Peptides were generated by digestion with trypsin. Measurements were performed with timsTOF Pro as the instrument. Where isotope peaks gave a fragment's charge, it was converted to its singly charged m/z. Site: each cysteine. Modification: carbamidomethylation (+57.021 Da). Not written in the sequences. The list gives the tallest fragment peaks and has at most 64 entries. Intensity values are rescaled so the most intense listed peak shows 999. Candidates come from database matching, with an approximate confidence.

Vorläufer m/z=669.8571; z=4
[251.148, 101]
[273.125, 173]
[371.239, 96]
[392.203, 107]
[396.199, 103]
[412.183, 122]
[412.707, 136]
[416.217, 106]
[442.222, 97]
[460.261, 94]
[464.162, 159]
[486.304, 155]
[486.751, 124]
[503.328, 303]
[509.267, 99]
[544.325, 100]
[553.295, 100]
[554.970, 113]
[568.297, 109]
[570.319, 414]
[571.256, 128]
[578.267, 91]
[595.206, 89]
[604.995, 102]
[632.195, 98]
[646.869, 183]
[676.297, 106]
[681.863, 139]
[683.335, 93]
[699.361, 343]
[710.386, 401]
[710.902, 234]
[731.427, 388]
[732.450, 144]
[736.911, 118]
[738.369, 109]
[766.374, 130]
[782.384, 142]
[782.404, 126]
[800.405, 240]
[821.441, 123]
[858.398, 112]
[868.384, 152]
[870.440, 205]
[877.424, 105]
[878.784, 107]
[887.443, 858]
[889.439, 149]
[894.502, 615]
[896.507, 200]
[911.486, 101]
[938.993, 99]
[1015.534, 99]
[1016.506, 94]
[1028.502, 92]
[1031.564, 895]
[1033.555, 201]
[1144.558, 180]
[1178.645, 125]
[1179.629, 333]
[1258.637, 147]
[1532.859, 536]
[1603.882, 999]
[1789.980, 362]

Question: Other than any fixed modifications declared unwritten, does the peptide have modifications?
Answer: No, there is none to report.

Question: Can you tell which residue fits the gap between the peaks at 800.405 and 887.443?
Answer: The gap comes to 87.038. The residue that fits is serine (S), residue mass 87.032.

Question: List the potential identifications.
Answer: KIDNVETSWALGAIFHYIDSLKR
Match probability: 0.99
Could also be: none close

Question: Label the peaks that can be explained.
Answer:
| m/z | ion |
|---|---|
| 503.328 | y4 |
| 731.427 | y6 |
| 894.502 | y7 |
| 1031.564 | y8 |
| 1178.645 | y9 |
| 710.386 | y12 2+ |
| 1532.859 | y13 |
| 1603.882 | y14 |
| 1789.980 | y15 |
| 938.993 | y16 2+ |
| 570.319 | b5 |
| 699.361 | b6 |
| 800.405 | b7 |
| 887.443 | b8 |
| 1144.558 | b10 |
| 486.304 | y4-NH3 |
| 553.295 | b5-NH3 |
| 782.404 | b7-H2O |
| 392.203 | b7-NH3 2+ |

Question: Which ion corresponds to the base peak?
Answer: The identity of the m/z 1603.882 peak is y14: the last 14 residues (ALGAIFHYIDSLKR), charge 1+.

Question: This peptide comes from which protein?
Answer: Ectonucleoside triphosphate diphosphohydrolase 6 (Entpd6, Q3U0P5), residues 427 to 449.